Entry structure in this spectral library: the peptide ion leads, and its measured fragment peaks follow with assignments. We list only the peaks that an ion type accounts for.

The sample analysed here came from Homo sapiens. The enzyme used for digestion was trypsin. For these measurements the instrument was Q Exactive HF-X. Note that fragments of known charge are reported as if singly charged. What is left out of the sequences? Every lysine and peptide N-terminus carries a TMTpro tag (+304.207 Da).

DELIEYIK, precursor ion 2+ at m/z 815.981
136.076	19	immonium Y
305.214	34	tag ion
420.242	44	b1
451.321	100	y1
549.286	48	b2
564.406	29	y2
634.374	14	a3
662.370	67	b3
727.469	28	y3
747.461	11	a4
775.455	50	b4
856.513	27	y4
904.498	76	b5
969.600	11	y5
1039.564	17	a6
1067.560	44	b6
1180.644	17	b7
Probability: 0.99

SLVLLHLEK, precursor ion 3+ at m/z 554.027
110.072	100	immonium H
223.155	10	int LH-CO
251.150	15	int LH
305.214	7	tag ion
364.235	4	int LLH
392.247	9	b1
451.320	20	y1
477.337	3	a2
487.320	2	b2-H2O
505.331	27	b2
562.353	6	y2-H2O
576.406	6	a3
580.364	35	y2
604.400	63	b3
689.490	4	a4
693.448	33	y3
717.484	72	b4
802.573	4	a5
830.506	23	y4
830.568	39	b5
939.632	2	a6
943.592	5	y5
967.627	8	b6
Probability: 0.99

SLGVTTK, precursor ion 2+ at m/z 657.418
305.214	54	tag ion
364.252	20	a1
392.247	98	b1
451.321	76	y1
477.336	19	a2
487.321	12	b2-H2O
505.331	46	b2
552.369	57	y2
562.353	88	b3
633.427	50	a4
653.416	86	y3
661.422	85	b4
752.485	15	y4
762.469	44	b5
809.507	46	y5
845.507	9	b6-H2O
863.517	18	b6
922.590	25	y6
1313.830	100	prec
Probability: 0.99

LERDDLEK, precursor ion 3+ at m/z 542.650
305.214	62	tag ion
418.299	39	b1
451.321	95	y1
547.342	18	b2
580.363	38	y2
693.448	38	y3
818.469	22	b4
916.470	34	b5-NH3
933.497	100	b5
1625.937	72	prec
Probability: 0.99

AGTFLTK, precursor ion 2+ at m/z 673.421
120.081	44	immonium F
305.214	88	tag ion
348.256	34	a1
376.252	90	b1
433.273	42	b2
451.321	100	y1
506.326	26	a3
534.322	68	b3
552.369	71	y2
653.395	32	a4
663.378	23	b4-H2O
665.453	41	y3
681.390	100	b4
766.479	19	a5
794.474	70	b5
812.522	23	y4
895.521	24	b6
970.591	34	y6
1345.838	52	prec
Probability: 0.99